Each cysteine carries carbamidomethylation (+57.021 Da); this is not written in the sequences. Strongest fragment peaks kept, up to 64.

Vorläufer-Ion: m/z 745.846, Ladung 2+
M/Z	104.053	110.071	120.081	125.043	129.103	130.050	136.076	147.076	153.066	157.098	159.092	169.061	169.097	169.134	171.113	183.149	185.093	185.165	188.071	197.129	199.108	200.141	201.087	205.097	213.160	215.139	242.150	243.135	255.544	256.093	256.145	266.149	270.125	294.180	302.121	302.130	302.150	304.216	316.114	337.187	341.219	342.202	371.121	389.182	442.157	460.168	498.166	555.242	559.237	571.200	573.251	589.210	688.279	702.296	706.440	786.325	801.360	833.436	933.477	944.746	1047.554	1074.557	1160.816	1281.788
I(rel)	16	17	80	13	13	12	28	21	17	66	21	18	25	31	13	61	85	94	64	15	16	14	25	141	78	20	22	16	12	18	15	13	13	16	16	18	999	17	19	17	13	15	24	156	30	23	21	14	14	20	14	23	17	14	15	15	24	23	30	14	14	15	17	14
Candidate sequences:
- IVEGSDAEIGMSPW | more likely than not
Annotation: 205.10 = y1, 302.15 = y2, 389.18 = y3, 213.16 = b2, 342.20 = b3, 801.36 = b8, 559.24 = y5-H2O, 185.17 = a2, 157.10 = internal-SP-CO, 171.11 = internal-IG, 185.09 = internal-SP, 201.09 = internal-AE, 215.14 = internal-EI-CO, 243.14 = internal-EI, 316.11 = internal-DAE, 104.05 = immonium M, 159.09 = immonium W

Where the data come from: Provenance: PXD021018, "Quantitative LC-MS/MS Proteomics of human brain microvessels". The sample under study is from Homo sapiens. Conditions of this sample: material: brain microvessels; extract: tryptic peptides (FASP). Protein cleavage by trypsin. Mass spectrometer: Q Exactive HF. Fragmentation method: HCD.